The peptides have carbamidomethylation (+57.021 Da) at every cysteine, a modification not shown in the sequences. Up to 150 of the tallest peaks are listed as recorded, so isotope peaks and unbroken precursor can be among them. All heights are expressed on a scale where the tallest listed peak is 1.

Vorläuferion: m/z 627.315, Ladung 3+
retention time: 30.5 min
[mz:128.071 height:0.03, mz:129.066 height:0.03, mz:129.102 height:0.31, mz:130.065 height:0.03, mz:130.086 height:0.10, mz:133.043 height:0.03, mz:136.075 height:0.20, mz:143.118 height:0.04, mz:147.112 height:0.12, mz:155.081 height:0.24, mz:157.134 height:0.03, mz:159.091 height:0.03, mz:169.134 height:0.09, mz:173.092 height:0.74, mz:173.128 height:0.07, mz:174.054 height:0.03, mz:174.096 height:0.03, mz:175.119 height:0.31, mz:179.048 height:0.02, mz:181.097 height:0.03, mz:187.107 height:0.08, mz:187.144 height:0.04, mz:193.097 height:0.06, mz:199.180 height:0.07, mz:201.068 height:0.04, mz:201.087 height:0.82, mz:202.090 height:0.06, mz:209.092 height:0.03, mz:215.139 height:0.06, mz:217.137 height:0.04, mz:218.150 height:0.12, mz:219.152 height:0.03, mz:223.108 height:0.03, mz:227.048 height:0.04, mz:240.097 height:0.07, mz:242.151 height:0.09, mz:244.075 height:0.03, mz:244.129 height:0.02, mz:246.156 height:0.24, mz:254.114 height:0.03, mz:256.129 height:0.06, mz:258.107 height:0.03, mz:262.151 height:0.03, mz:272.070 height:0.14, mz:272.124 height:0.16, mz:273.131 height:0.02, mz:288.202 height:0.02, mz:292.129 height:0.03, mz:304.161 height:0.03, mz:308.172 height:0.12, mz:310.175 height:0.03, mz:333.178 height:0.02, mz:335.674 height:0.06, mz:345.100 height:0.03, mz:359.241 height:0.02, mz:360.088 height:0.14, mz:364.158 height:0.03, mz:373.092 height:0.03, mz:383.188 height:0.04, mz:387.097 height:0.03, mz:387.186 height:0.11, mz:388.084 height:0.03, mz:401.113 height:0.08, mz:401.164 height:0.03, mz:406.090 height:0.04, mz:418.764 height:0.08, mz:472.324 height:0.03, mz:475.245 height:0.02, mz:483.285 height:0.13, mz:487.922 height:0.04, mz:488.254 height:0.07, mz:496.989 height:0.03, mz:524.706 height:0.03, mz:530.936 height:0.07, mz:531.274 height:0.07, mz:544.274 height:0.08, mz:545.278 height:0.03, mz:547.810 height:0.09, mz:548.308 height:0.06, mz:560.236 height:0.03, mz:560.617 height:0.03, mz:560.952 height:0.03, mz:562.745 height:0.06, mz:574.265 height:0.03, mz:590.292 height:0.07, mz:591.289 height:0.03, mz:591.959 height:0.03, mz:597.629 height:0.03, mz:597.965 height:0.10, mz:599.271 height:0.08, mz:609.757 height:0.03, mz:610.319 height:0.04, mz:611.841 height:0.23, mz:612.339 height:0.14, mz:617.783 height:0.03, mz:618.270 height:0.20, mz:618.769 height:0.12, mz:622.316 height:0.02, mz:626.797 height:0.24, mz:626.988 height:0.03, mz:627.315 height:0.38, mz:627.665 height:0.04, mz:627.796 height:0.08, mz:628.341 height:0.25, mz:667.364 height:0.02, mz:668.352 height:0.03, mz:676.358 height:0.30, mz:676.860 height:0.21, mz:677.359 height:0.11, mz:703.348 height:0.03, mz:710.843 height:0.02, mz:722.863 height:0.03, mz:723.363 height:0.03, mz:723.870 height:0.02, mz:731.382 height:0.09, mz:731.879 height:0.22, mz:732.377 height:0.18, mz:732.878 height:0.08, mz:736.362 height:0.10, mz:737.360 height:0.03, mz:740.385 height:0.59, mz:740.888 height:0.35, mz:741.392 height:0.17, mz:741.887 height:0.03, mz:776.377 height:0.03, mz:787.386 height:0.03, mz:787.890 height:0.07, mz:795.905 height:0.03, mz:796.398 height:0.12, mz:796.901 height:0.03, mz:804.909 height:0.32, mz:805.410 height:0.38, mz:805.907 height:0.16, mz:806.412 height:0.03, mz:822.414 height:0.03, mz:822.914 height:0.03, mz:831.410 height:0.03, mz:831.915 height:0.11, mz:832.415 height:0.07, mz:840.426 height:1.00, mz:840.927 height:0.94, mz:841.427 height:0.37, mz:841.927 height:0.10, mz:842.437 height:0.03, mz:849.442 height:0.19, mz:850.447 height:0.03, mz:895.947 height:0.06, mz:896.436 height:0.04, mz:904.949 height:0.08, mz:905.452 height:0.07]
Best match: AEAEQQ(deam)QQ(deam)ERAHLLAR 80% / AEAEQQQ(deam)Q(deam)ERAHLLAR 10% / AEAEQQ(deam)Q(deam)QERAHLLAR 5%
Same sequence; the site is what is uncertain.
Protein: Phakinin (BFSP2, Q13515)
Fragment matches for the leading candidate: 175.119 -> y1 | 246.156 -> y2 | 359.241 -> y3 | 472.324 -> y4 | 418.764 -> y7^2 | 483.285 -> y8^2 | 547.810 -> y9^2 | 611.841 -> y10^2 | 676.358 -> y11^2 | 740.385 -> y12^2 | 804.909 -> y13^2 | 840.426 -> y14^2 | 560.617 -> y14^3 | 904.949 -> y15^2 | 201.087 -> b2 | 272.124 -> b3 | 401.164 -> b4 | 731.382 -> y12-H2O^2 | 731.879 -> y12-NH3^2 | 795.905 -> y13-H2O^2 | 796.398 -> y13-NH3^2 | 831.915 -> y14-NH3^2 | 895.947 -> y15-H2O^2 | 896.436 -> y15-NH3^2 | 254.114 -> b3-H2O | 173.092 -> a2 | 244.129 -> a3 | 627.315 -> prec^3 | 240.097 -> internal-EQ-H2O | 258.107 -> internal-EQ | 174.096 -> a2 isotope | 202.090 -> b2 isotope | 548.308 -> y9^2 isotope | 560.952 -> y14^3 isotope | 612.339 -> y10^2 isotope | 676.860 -> y11^2 isotope | 677.359 -> y11^2 2nd isotope | 732.377 -> y12-NH3^2 isotope | 732.878 -> y12-NH3^2 2nd isotope | 740.888 -> y12^2 isotope | 741.392 -> y12^2 2nd isotope | 741.887 -> y12^2 3rd isotope | 796.901 -> y13-NH3^2 isotope | 805.410 -> y13^2 isotope | 805.907 -> y13^2 2nd isotope | 806.412 -> y13^2 3rd isotope | 832.415 -> y14-NH3^2 isotope | 840.927 -> y14^2 isotope | 841.427 -> y14^2 2nd isotope | 841.927 -> y14^2 3rd isotope | 905.452 -> y15^2 isotope

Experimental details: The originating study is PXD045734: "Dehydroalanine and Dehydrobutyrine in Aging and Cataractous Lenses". The sample was obtained from Homo sapiens. Experimental condition: material: lens fiber cells; extract: urea-insoluble fraction; lens region: outer nucleus. The protease here was trypsin. MS2 spectra: HCD, acquired on Q Exactive.